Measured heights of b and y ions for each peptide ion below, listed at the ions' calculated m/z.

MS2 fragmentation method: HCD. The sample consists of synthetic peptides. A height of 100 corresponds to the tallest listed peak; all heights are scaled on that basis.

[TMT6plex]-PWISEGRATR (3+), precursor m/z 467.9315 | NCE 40
(175.119 100) y1
(252.156 2) y4++
(276.167 11) y2
(280.667 64) y5++
(327.223 5) b1
(345.188 4) y6++
(347.204 25) y3
(388.704 8) y7++
(445.246 7) y8++
(503.305 5) y4
(513.302 86) b2
(538.286 12) y9++
(560.326 9) y5
(626.386 22) b3
(689.369 5) y6
(713.418 12) b4
(776.401 18) y7
(842.461 6) b5
(889.485 8) y8
(1075.564 7) y9

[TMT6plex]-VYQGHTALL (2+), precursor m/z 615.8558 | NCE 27
(245.186 5) y2
(329.239 2) b1
(407.724 22) b5++
(417.271 2) y4
(458.248 59) b6++
(492.302 1) b2
(493.766 100) b7++
(550.309 67) b8++
(554.330 1) y5
(620.361 2) b3
(677.382 5) b4
(814.441 5) b5

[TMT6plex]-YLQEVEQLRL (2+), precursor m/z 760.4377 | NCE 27
(288.203 14) y2
(393.234 79) b1
(401.287 8) y3
(506.318 46) b2
(529.346 57) y4
(634.376 22) b3
(658.388 13) y5
(694.890 100) b9++
(757.457 50) y6
(763.419 63) b4
(862.487 37) b5
(886.499 18) y7
(991.530 49) b6
(1014.558 25) y8
(1119.588 22) b7
(1127.642 40) y9
(1232.672 6) b8

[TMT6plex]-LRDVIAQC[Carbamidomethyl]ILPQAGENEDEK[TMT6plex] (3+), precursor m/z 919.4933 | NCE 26
(307.695 3) b3++
(376.276 7) y1
(449.290 1) b6++
(505.318 11) y2
(513.319 5) b7++
(560.770 2) y8++
(593.334 23) b8++
(614.382 4) b3
(620.345 7) y3
(649.876 50) b9++
(673.325 76) y10++
(706.418 100) b10++
(713.451 1) b4
(729.867 11) y11++
(749.388 4) y4
(754.945 2) b11++
(818.974 9) b12++
(826.535 3) b5
(854.492 11) b13++
(863.431 8) y5
(883.003 3) b14++
(897.572 1) b6
(947.525 4) b15++
(992.473 3) y6
(1004.546 2) b16++
(1025.630 2) b7
(1049.495 15) y7
(1069.067 1) b17++
(1120.532 9) y8
(1126.581 2) b18++
(1185.661 1) b8
(1248.591 2) y9
(1298.745 3) b9
(1345.643 27) y10
(1411.829 11) b10
(1458.727 2) y11

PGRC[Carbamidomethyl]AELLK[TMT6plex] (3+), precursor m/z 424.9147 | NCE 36
(155.081 1) b2
(236.110 4) b4++
(245.184 1) y2++
(271.629 13) b5++
(311.183 6) b3
(336.150 26) b6++
(376.276 100) y1
(392.692 4) b7++
(471.213 4) b4
(489.360 71) y2
(542.250 10) b5
(559.831 10) y7++
(602.444 15) y3
(671.293 53) b6
(731.486 2) y4
(784.377 10) b7

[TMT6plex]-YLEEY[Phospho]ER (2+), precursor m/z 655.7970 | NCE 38
(175.119 100) y1
(304.162 8) y2
(393.234 62) b1
(506.318 34) b2
(547.191 24) y3
(635.360 43) b3
(676.234 19) y4
(764.403 47) b4
(805.276 2) y5
(918.360 25) y6
(1007.432 12) b5
(1136.475 21) b6

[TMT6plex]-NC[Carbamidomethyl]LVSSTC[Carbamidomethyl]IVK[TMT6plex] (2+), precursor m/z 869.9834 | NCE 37
(344.213 41) b1
(376.276 100) y1
(475.344 41) y2
(504.244 73) b2
(588.428 16) y3
(617.328 70) b3
(716.396 54) b4
(748.459 16) y4
(803.428 22) b5
(849.507 13) y5
(890.460 12) b6
(936.539 14) y6
(991.508 9) b7
(1023.571 34) y7
(1122.639 13) y8
(1151.539 15) b8
(1235.723 5) y9
(1264.623 10) b9
(1363.691 8) b10
(1395.754 4) y10

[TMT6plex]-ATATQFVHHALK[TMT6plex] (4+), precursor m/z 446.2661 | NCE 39
(301.207 38) b1
(349.232 48) y4++
(376.276 64) y1
(402.255 91) b2
(417.761 35) y5++
(467.295 8) y6++
(473.292 85) b3
(489.360 70) y2
(540.829 12) y7++
(560.397 100) y3
(574.340 23) b4
(655.383 3) y9++
(697.456 52) y4
(702.398 10) b5
(834.515 6) y5
(849.467 3) b6

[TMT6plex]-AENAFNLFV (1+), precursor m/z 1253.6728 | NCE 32
(301.207 16) b1
(430.250 27) b2
(544.293 43) b3
(615.330 62) b4
(762.398 50) b5
(876.441 100) b6
(989.525 55) b7
(1136.594 21) b8

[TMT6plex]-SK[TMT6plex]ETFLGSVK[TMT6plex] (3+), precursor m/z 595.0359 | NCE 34
(317.202 4) b1
(337.734 7) b2++
(376.276 37) y1
(402.255 36) b3++
(452.779 43) b4++
(475.344 15) y2
(526.313 85) b5++
(562.376 21) y3
(582.855 91) b6++
(611.366 37) b7++
(619.398 100) y4
(654.882 38) b8++
(704.416 14) b9++
(732.482 34) y5
(733.953 7) y9++
(803.503 3) b3
(879.550 13) y6
(904.550 5) b4
(980.598 13) y7
(1051.619 5) b5
(1109.640 4) y8
(1164.703 3) b6
(1221.724 3) b7
(1308.756 2) b8
(1407.825 1) b9

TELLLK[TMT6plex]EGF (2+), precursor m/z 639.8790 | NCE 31
(166.086 11) y1
(223.108 4) y2
(231.098 82) b2
(344.182 57) b3
(411.750 2) y5++
(457.266 12) b4
(464.307 2) b6++
(468.292 2) y6++
(709.408 77) y4
(822.492 100) y5
(927.608 11) b6
(935.576 57) y6
(1048.660 31) y7

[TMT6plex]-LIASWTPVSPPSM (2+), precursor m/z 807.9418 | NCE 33
(237.090 5) y2
(334.143 19) y3
(343.254 4) b1
(431.196 100) y4
(456.338 6) b2
(518.228 10) y5
(527.375 9) b3
(614.407 14) b4
(714.349 4) y7
(800.487 12) b5
(901.534 38) b6
(1097.656 17) b8
(1184.688 23) b9

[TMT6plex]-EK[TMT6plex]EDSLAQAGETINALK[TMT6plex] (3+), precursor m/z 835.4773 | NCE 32
(337.724 1) y4++
(358.739 1) b2++
(359.213 3) b1
(376.276 53) y1
(423.260 5) b3++
(444.789 2) y6++
(480.774 71) b4++
(489.360 43) y2
(524.290 16) b5++
(560.397 33) y3
(573.340 2) y9++
(580.832 32) b6++
(616.350 55) b7++
(637.369 2) y10++
(672.888 2) y11++
(674.440 86) y4
(680.380 100) b8++
(715.898 73) b9++
(744.409 35) b10++
(787.524 31) y5
(808.930 71) b11++
(830.459 34) y14++
(859.454 52) b12++
(888.572 28) y6
(915.996 13) b13++
(960.540 6) b4
(973.018 14) b14++
(1008.536 13) b15++
(1017.614 7) y7
(1047.572 4) b5
(1065.078 3) b16++
(1073.610 1) y16++
(1074.636 27) y8
(1145.673 16) y9
(1160.656 5) b6
(1231.693 7) b7
(1273.731 5) y10
(1344.768 3) y11
(1359.752 3) b8
(1430.789 2) b9
(1544.885 2) y13

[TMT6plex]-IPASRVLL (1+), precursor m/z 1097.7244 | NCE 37
(245.186 2) y2
(343.254 100) b1
(344.254 1) y3
(440.307 6) b2
(500.355 6) y4
(511.344 14) b3
(587.388 5) y5
(598.376 8) b4
(658.425 2) y6
(754.477 26) b5
(755.477 33) y7
(853.546 7) b6
(966.630 10) b7